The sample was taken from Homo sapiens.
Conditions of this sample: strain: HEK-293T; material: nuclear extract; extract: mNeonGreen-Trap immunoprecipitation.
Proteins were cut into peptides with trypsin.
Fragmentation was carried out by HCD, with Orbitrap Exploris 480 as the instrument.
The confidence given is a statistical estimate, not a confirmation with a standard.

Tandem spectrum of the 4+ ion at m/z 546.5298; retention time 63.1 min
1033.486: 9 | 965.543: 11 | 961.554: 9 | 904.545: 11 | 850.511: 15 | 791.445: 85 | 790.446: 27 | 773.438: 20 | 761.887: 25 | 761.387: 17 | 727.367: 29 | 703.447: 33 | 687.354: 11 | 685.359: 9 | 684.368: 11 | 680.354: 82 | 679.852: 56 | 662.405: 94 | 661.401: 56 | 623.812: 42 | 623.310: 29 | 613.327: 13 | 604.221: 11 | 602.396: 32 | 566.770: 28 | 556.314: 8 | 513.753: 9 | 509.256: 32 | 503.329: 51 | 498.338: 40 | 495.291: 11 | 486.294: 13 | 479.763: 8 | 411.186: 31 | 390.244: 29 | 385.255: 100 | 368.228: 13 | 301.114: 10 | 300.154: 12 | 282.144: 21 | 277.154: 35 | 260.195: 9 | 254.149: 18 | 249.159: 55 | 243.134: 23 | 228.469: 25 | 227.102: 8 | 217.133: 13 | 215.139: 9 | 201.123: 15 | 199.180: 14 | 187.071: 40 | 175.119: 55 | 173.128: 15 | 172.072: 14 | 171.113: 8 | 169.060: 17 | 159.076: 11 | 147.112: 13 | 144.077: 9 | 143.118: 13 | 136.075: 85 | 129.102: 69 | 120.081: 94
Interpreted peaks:
immonium F 120.081
a2 144.077
b2 172.072
y1 175.119
b3 301.114
y3 390.244
y4 503.329
y5 602.396
internal PEDFD 604.221
y6 703.447
y12(2+) 727.367
y7 850.511
y8 965.543
Potential peptides:
- NGETSLKPEDFDFTVLSKR [confident, 99%]
Modifications: none
Monoisotopic mass: 2182.0906 Da
Intensity explained: 22%
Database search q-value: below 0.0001
Protein: Methyl-CpG-binding domain protein 4 (MBD4, O95243)
Protein positions: 131-149
Species: Homo sapiens
Neutral mass: 2182.090 Da
Residues the ladder does not order: N1-G2, T4-K7, P8-F11, S17-K18